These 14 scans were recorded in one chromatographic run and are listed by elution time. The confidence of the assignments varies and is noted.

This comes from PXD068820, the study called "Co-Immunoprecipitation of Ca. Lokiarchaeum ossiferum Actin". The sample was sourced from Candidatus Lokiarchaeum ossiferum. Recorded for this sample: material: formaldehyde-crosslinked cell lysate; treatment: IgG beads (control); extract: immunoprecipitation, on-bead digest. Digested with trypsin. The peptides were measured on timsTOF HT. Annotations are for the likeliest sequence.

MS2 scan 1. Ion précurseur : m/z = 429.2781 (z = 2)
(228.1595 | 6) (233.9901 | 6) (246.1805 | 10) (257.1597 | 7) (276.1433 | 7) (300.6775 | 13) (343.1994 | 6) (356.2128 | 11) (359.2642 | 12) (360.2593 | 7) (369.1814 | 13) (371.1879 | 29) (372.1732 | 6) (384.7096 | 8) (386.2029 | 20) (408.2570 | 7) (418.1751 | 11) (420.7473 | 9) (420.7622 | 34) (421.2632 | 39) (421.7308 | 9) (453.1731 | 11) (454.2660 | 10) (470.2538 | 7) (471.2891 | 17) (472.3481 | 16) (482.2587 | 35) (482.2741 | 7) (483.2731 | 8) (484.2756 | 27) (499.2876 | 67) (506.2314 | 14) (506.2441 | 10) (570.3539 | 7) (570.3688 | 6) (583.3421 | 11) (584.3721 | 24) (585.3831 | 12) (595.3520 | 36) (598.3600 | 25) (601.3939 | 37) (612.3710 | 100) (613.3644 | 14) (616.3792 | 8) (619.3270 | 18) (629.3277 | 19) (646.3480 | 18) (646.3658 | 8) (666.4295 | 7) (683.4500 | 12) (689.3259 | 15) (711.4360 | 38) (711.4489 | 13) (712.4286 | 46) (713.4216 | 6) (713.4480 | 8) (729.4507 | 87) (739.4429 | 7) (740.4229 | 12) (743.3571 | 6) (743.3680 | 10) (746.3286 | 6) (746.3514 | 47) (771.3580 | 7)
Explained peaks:
y_2: 246.18
y_3: 359.26
y_4: 472.35
y_5: 601.39
y_6: 729.45
b_2: 257.16
b_3: 386.20
b_4: 499.29
b_5: 612.37
b_6: 711.44
y_6-NH3: 712.43
b_3-NH3: 369.18
b_4-NH3: 482.26
a_4: 471.29
a_5: 584.37
precursor-NH3²⁺: 420.76
int QEII: 484.28
What it could be:
  KQEIIVK - firm

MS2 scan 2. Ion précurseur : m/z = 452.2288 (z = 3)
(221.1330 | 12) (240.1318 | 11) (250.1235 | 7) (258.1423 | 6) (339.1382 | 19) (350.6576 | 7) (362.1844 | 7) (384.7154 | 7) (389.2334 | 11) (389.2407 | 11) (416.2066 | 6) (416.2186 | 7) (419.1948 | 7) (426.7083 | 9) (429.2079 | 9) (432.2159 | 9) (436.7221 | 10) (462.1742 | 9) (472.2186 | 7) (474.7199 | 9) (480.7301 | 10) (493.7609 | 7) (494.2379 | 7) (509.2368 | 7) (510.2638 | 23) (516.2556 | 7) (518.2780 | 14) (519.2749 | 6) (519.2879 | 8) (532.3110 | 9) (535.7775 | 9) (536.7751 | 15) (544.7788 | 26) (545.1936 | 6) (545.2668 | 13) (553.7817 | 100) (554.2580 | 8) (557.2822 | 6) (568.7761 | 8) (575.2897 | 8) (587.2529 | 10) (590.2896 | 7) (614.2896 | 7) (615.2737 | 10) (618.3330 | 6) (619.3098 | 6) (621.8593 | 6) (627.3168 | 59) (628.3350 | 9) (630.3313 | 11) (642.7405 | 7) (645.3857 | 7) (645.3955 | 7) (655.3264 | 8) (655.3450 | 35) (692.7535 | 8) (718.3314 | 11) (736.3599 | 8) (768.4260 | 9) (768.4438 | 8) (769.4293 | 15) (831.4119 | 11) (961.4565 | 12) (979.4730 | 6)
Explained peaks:
y_3: 389.24
y_4: 518.28
y_5: 655.35
y_6: 768.43
y_6²⁺: 384.72
y_8²⁺: 510.26
y_9²⁺: 553.78
y_10²⁺: 627.32
b_5: 587.25
y_2-H2O: 258.14
y_9-H2O²⁺: 544.78
y_9-NH3²⁺: 545.27
b_8-H2O²⁺: 474.72
int SNH: 339.14
int HEIE: 509.24
What it could be:
  TFSNHIHEIEK - firm

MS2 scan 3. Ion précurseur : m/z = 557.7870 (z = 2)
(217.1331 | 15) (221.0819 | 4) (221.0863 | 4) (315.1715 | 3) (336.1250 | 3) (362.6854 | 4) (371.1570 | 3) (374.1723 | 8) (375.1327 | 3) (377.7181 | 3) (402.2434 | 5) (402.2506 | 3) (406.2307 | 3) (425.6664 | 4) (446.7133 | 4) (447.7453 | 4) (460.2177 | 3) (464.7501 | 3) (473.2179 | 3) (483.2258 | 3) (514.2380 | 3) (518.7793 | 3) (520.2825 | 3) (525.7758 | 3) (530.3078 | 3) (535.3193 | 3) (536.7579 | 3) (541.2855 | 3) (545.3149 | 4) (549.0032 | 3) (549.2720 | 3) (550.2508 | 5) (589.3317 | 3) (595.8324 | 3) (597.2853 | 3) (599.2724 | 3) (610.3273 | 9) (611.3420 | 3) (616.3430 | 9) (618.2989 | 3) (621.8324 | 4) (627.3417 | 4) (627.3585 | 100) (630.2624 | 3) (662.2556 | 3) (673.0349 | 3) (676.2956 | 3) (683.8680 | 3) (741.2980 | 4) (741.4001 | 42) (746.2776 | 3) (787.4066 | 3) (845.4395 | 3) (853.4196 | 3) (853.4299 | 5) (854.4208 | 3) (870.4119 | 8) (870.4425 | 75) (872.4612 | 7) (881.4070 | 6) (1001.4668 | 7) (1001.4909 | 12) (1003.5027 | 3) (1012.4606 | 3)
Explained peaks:
y_3: 402.24
y_4: 530.31
y_5: 627.36
y_6: 741.40
y_7: 870.44
y_8: 1001.49
b_3: 374.17
y_5-NH3: 610.33
y_6-NH3²⁺: 362.69
y_7-NH3: 853.42
a_2: 217.13
precursor-NH3²⁺: 549.27
int MEN: 375.13
y_7-NH3 M+1: 854.42
What it could be:
  LMENPQQVR - firm

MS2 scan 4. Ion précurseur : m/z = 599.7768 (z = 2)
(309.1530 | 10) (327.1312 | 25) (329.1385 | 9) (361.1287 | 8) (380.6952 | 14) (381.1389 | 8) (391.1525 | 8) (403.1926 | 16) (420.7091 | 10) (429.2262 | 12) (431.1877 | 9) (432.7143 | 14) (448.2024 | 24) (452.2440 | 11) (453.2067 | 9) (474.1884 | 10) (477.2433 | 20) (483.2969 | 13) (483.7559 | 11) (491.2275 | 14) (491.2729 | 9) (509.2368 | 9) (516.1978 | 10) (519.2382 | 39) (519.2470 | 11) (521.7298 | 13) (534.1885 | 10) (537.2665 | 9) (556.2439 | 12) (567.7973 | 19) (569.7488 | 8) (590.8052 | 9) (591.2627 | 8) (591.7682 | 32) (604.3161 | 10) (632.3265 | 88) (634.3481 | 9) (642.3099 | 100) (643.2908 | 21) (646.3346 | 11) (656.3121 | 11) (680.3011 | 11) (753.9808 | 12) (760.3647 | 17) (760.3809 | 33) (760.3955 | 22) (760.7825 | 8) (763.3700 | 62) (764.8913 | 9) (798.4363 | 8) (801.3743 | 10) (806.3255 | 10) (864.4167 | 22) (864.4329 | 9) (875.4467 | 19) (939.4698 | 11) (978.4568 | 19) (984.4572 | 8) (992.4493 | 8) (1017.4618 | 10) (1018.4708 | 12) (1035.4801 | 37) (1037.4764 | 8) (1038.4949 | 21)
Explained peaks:
y_4: 448.20
y_5: 519.24
y_6: 632.33
y_7: 763.37
y_8: 864.42
y_8²⁺: 432.71
y_9: 978.46
y_10: 1035.48
b_6: 680.30
y_10-H2O: 1017.46
y_10-NH3: 1018.47
y_10-H2O²⁺: 509.24
precursor-NH3²⁺: 591.26
What it could be:
  YGNTMLAEDGK - firm

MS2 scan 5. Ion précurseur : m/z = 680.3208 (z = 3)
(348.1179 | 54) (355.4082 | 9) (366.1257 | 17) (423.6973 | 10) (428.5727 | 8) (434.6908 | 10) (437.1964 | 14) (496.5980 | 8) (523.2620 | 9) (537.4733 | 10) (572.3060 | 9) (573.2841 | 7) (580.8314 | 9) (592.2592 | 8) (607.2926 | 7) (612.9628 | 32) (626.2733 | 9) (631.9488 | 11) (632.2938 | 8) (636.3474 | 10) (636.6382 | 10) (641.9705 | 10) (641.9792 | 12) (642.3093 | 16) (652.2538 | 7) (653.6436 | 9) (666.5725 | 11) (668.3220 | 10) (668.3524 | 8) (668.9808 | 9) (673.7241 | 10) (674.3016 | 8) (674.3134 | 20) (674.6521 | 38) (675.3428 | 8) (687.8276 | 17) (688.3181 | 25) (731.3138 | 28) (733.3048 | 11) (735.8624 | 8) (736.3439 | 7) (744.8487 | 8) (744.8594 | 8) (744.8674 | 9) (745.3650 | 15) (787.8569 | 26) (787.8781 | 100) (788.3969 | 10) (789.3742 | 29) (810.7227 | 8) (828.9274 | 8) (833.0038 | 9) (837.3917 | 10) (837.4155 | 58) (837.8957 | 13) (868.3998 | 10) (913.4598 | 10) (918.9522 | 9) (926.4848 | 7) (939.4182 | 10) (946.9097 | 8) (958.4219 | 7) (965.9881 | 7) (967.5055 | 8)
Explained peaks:
y_6: 731.31
y_7²⁺: 434.69
y_8: 939.42
y_12²⁺: 687.83
y_14²⁺: 787.88
y_15²⁺: 837.42
y_16²⁺: 918.95
y_16³⁺: 612.96
y_17³⁺: 641.98
b_3: 366.13
b_17²⁺: 946.91
y_5-H2O: 626.27
y_13-NH3²⁺: 735.86
b_3-H2O: 348.12
precursor-H2O³⁺: 674.31
precursor-NH3³⁺: 674.65
y_17³⁺ M+1: 642.31
What it could be:
  DSYVSINHALAHSC[Carbamidomethyl]AHEK - good

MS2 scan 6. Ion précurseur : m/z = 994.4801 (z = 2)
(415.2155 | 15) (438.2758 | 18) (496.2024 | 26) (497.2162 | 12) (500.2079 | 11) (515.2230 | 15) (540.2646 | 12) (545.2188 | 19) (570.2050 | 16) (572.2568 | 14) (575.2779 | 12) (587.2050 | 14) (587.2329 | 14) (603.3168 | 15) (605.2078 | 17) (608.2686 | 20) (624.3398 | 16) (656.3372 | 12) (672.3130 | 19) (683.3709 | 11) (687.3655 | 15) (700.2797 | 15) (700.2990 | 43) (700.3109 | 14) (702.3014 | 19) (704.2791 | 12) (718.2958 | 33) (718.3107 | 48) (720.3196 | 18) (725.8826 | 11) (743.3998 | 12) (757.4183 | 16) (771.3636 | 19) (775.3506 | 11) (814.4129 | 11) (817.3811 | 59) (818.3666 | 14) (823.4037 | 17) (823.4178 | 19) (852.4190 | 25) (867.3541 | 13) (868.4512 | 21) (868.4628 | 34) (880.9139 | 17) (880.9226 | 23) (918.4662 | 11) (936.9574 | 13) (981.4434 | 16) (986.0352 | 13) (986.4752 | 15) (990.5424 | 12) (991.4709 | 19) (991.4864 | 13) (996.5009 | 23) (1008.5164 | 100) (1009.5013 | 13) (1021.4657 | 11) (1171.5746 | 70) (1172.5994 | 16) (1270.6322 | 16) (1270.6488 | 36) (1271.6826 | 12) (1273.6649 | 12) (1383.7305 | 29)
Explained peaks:
y_3: 438.28
y_5: 624.34
y_7: 852.42
y_9: 1008.52
y_10: 1171.57
y_11: 1270.65
y_12: 1383.73
y_16²⁺: 936.96
b_6: 718.31
b_7: 817.38
y_9-NH3: 991.49
y_12-H2O²⁺: 683.37
b_6-H2O: 700.30
What it could be:
  DIDC[Carbamidomethyl]TIVYGVNNDAYKK - firm

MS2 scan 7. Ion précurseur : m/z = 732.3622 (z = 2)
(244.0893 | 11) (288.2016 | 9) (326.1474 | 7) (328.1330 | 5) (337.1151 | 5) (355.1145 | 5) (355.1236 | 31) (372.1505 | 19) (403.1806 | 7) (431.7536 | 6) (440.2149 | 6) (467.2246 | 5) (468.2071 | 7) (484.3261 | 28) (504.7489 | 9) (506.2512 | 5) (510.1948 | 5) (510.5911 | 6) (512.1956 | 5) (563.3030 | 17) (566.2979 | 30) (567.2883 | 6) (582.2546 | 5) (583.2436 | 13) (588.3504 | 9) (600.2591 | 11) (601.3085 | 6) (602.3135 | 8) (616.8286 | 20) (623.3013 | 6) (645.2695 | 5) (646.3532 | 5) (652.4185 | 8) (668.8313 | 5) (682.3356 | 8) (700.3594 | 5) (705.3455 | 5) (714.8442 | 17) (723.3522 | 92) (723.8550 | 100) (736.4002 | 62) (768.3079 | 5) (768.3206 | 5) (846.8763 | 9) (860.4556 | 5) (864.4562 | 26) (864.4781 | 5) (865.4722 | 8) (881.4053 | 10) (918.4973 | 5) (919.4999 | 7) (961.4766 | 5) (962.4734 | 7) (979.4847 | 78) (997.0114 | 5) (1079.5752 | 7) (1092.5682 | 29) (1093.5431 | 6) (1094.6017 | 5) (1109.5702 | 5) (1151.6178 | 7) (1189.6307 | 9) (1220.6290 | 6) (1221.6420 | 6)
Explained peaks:
y_2: 288.20
y_4: 566.30
y_6: 736.40
y_7: 864.46
y_8: 979.48
y_9: 1092.57
y_10: 1220.63
b_2: 244.09
b_3: 372.15
b_5: 600.26
y_8-H2O: 961.48
y_10-NH3²⁺: 602.31
b_3-NH3: 355.12
b_4-H2O: 467.22
b_4-NH3: 468.21
b_5-H2O: 582.25
b_5-NH3: 583.24
b_7-NH3: 768.32
b_8-NH3: 881.41
precursor-H2O²⁺: 723.35
precursor-NH3²⁺: 723.86
y_10 M+1: 1221.64
What it could be:
  QDQIDQGIDYIR - firm

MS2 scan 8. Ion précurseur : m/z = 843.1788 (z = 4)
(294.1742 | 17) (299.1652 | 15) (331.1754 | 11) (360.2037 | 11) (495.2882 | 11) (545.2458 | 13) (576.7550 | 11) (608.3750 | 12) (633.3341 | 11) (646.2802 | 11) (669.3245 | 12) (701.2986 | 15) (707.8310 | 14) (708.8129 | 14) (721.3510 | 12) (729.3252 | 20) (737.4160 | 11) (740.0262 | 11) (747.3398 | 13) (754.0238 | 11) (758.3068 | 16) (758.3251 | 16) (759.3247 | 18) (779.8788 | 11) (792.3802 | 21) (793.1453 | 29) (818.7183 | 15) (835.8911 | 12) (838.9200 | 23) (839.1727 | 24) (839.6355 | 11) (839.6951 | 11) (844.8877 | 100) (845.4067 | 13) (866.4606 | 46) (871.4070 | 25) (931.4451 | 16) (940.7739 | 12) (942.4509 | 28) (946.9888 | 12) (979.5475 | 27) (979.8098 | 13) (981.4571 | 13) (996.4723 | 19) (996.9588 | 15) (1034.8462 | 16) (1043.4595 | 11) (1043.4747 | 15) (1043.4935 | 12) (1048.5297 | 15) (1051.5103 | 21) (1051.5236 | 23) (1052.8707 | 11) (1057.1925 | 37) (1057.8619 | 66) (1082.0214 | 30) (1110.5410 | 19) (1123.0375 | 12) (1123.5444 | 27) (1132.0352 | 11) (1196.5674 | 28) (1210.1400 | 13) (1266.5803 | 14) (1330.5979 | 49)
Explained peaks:
y_4: 495.29
y_5: 608.38
y_6: 737.42
y_7: 866.46
y_8: 979.55
y_11²⁺: 633.33
y_16²⁺: 946.99
y_28³⁺: 1057.19
y_28⁴⁺: 793.15
b_18²⁺: 996.47
b_20³⁺: 721.35
b_21²⁺: 1132.04
y_6-H2O²⁺: 360.20
b_21-H2O²⁺: 1123.04
b_21-NH3²⁺: 1123.54
precursor-NH3⁴⁺: 838.92
precursor-NH3⁴⁺ M+1: 839.17
What it could be:
  SIAEQGNHDIQANVHTEFIGTQLEELGYKK - good

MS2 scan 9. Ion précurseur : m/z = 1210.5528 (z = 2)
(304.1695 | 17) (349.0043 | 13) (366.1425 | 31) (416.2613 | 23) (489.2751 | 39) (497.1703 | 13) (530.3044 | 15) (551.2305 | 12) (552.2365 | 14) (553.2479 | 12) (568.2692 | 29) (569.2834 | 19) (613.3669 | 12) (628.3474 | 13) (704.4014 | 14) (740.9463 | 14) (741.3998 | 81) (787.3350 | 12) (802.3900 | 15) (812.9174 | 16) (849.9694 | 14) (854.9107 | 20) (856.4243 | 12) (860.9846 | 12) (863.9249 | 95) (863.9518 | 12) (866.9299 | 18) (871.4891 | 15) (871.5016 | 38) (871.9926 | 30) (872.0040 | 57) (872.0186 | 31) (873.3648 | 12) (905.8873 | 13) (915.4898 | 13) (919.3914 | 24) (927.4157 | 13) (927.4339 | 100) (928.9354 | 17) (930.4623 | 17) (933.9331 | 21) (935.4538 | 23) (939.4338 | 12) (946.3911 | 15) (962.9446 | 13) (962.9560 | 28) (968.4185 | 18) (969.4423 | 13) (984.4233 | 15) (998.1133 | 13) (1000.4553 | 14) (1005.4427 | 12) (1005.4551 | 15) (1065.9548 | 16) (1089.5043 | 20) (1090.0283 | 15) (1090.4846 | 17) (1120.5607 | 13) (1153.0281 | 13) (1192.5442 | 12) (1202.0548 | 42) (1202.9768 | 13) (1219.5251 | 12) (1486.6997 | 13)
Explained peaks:
y_5: 489.28
y_11: 1120.56
y_18²⁺: 984.42
y_20²⁺: 1089.50
b_5: 568.27
b_9-NH3: 1005.44
precursor-NH3²⁺: 1202.05
What it could be:
  QNPLDYGFSDYSDQSTLPSSAK - tentative

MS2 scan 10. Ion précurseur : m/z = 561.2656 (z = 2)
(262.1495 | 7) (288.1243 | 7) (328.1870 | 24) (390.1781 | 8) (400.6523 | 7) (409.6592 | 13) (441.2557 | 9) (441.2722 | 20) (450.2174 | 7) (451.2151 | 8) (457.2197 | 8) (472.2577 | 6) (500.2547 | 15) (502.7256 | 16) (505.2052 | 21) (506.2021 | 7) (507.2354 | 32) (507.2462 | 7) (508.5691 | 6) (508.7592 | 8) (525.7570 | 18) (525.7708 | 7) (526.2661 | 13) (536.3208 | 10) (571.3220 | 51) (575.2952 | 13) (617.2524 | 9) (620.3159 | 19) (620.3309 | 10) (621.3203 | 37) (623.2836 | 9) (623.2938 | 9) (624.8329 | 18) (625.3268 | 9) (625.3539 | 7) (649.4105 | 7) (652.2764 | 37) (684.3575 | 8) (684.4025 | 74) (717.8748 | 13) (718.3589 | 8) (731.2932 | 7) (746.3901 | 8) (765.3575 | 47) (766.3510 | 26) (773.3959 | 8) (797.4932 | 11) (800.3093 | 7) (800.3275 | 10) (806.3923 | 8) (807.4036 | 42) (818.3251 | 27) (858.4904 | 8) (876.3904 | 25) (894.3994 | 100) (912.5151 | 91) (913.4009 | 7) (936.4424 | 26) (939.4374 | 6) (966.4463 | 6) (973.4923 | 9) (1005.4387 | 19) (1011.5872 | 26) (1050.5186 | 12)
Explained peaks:
y_3: 390.18
y_4: 505.21
y_5: 652.28
y_6: 765.36
y_7: 894.40
y_7-H2O: 876.39
y_8-NH3: 1005.44
y_8-H2O²⁺: 502.73
What it could be:
  VQELFDFSH - firm

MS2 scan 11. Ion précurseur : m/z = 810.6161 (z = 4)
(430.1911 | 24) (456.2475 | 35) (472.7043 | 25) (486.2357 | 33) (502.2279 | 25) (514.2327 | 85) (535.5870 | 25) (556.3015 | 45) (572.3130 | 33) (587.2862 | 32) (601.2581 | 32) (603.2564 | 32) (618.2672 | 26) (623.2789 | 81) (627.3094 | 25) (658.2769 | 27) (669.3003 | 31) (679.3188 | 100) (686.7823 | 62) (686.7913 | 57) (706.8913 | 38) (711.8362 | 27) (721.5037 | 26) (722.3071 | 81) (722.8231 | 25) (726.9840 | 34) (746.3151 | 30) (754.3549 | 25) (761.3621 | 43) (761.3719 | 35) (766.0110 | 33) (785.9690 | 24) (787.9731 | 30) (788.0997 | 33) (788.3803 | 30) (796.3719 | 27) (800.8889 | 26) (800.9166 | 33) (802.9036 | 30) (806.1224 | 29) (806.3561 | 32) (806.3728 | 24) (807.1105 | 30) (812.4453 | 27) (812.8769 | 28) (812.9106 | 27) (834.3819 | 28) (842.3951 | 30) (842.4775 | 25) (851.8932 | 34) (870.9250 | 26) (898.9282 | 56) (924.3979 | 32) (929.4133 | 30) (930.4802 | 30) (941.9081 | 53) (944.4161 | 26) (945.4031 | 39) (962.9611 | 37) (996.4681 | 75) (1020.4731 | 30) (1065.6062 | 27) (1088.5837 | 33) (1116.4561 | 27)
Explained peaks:
y_7: 944.42
y_7²⁺: 472.70
y_9: 1116.46
y_11²⁺: 679.32
y_16²⁺: 898.93
y_18²⁺: 962.96
b_6: 722.31
b_10²⁺: 601.26
b_11²⁺: 658.28
b_12²⁺: 686.79
b_14³⁺: 514.23
b_18²⁺: 941.91
b_22³⁺: 766.01
precursor-H2O⁴⁺: 806.12
precursor-NH3⁴⁺: 806.36
precursor-H2O⁴⁺ M+1: 806.37
What it could be:
  [Gln->pyro-Glu]-QIC[Carbamidomethyl]AEHNLDHNGAPIGGDIKGDPDC[Carbamidomethyl]FFMK - good

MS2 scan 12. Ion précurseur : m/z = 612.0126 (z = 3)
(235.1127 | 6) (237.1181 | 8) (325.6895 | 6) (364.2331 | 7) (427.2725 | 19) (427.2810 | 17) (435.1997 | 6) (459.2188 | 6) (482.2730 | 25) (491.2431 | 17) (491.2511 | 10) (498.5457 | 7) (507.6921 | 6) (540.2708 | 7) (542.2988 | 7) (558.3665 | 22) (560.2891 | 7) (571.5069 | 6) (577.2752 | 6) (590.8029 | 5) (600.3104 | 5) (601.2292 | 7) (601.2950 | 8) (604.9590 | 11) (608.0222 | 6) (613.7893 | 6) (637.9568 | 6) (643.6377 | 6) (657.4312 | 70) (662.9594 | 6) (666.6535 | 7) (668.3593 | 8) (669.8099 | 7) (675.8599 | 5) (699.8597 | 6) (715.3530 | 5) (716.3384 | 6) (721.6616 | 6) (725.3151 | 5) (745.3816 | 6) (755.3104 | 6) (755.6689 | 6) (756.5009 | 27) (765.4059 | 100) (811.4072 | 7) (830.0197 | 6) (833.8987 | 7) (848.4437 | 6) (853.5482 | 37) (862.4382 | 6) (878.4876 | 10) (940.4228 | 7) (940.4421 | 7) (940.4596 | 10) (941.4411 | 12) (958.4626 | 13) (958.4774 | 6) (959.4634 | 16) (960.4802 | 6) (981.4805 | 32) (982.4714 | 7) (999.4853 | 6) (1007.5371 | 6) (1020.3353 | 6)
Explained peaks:
y_5: 558.37
y_6: 657.43
y_7: 756.50
y_8: 853.55
y_8²⁺: 427.28
b_3: 364.23
b_6: 765.41
b_8: 981.48
b_8²⁺: 491.24
b_7-H2O: 848.44
What it could be:
  LIHQWSTDPVVGQLLK - good

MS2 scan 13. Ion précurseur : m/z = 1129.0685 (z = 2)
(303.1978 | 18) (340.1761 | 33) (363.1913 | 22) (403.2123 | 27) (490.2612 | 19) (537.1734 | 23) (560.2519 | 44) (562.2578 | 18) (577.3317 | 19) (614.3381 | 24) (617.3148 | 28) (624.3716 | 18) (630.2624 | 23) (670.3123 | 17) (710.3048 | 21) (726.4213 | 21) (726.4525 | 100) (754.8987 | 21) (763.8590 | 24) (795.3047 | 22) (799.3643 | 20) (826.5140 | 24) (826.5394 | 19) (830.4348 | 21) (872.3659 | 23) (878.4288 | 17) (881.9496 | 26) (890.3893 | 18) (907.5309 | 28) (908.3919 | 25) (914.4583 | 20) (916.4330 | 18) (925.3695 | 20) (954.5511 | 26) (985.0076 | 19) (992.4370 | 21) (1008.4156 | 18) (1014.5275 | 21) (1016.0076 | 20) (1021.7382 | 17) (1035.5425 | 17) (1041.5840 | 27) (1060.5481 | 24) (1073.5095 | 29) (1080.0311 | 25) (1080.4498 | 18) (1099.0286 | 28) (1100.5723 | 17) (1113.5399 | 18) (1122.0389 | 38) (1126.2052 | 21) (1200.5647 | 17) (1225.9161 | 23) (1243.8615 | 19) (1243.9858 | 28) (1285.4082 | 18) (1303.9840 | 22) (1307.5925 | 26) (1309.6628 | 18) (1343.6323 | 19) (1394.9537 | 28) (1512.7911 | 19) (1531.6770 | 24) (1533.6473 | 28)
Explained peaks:
y_6: 726.45
y_8: 954.55
y_9: 1041.58
b_5: 560.25
b_14: 1531.68
What it could be:
  TSEELNQIADDSEVPLLEVR - tentative

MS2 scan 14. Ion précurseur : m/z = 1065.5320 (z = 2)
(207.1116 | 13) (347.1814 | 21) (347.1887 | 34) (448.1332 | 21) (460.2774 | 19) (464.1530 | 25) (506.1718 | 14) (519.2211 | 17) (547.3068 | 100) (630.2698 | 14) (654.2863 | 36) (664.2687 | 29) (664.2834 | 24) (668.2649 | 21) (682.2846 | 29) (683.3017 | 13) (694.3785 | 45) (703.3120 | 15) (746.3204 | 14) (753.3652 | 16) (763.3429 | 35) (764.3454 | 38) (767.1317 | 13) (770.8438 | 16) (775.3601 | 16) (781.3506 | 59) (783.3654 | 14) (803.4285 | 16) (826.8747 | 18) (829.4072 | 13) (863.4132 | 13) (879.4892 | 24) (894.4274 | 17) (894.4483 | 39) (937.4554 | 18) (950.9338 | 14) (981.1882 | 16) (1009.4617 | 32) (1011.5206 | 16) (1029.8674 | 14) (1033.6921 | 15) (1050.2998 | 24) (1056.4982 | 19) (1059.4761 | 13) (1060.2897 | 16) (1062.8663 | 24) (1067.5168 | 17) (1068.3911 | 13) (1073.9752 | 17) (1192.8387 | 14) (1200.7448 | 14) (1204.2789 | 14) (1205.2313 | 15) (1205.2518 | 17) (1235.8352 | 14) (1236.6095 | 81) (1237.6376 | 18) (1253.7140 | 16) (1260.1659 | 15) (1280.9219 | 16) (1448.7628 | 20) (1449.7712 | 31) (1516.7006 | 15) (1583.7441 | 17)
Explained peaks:
y_3: 347.19
y_4: 460.28
y_5: 547.31
y_6: 694.38
y_11: 1236.61
y_13: 1448.76
b_6: 682.28
b_7: 781.35
b_8: 894.45
b_9: 1009.46
b_14: 1583.74
b_4-H2O: 464.15
b_6-H2O: 664.27
b_7-H2O: 763.34
a_2: 207.11
a_6: 654.29
y_13 M+1: 1449.77
What it could be:
  YASC[Carbamidomethyl]SIVLDNEALFSIAEK - good